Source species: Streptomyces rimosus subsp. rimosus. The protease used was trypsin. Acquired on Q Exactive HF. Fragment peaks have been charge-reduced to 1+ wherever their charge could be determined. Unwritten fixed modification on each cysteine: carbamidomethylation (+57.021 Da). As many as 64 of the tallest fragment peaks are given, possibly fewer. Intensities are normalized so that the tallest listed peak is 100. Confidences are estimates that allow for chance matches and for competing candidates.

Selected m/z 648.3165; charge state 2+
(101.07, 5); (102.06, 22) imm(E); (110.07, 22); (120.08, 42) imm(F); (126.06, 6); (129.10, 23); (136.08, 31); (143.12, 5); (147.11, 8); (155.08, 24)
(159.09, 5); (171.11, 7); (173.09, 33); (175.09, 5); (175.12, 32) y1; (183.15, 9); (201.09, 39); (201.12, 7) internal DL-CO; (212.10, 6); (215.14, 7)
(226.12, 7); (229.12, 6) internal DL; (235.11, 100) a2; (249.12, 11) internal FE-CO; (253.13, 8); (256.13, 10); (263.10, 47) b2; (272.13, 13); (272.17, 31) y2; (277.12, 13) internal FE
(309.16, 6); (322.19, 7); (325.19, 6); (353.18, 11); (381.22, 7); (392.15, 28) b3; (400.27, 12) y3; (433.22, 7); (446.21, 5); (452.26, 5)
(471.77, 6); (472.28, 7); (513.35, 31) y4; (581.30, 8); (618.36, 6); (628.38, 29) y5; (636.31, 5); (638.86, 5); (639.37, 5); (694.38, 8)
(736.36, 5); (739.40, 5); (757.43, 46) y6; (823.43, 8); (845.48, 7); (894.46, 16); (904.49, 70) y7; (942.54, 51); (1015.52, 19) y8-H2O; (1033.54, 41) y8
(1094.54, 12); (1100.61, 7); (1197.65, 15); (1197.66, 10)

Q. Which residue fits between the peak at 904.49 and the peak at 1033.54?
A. The residue mass of glutamate (E) is 129.04, which matches the gap of 129.05.

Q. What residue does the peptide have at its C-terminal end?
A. R, arginine.

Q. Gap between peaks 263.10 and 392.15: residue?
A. Peak-to-peak difference 129.05; matches glutamate (E), residue mass 129.04.

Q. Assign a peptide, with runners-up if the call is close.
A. DFEFEDLKPR
Conf.: 99%

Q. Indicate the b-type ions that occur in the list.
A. b2 and b3.

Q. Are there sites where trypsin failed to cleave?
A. None present.